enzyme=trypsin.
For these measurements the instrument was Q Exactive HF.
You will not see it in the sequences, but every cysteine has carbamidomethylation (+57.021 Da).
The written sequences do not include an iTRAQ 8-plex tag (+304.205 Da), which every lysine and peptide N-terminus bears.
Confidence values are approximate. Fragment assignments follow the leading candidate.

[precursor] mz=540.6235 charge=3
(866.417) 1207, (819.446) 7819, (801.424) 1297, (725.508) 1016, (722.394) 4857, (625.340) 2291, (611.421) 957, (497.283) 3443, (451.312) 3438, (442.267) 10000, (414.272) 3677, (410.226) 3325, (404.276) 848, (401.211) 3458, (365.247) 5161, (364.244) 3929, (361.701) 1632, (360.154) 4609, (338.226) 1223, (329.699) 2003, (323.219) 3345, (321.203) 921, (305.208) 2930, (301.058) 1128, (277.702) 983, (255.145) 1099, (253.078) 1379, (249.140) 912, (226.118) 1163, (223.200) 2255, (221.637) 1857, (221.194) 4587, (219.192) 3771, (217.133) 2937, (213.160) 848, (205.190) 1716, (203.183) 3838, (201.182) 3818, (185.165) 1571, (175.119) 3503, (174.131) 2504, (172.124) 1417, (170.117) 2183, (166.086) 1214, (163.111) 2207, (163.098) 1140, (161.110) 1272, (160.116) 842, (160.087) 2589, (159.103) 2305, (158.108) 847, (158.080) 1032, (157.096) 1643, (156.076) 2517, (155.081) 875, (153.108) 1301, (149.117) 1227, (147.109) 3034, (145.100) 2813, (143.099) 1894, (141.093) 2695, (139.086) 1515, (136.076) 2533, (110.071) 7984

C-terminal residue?
Arginine [R].

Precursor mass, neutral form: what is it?
It comes to 1618.849 Da, via (m/z − 1.00728) × 3.

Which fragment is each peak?
175.119 is y(1) +R, 497.283 is y(5), 249.140 is y(5)^2+, 625.340 is y(7) +GA, 722.394 is y(8) +P, 361.701 is y(8)^2+, 819.446 is y(9) +P, 410.226 is y(9)^2+, 442.267 is b(1) +H, 221.637 is b(1)^2+, 801.424 is b(4) +PFD, 401.211 is b(4)^2+, 255.145 is y(2)-NH3, 414.272 is a(1), 226.118 is internal PGA, 360.154 is internal PFD, 110.071 is immonium H

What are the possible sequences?
HPFDPPGAPGAPR, 99%

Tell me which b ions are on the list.
b1 and b4.

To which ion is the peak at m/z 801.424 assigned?
m/z 801.424 = b(4); the first 4 residues (HPFD), charge 1+.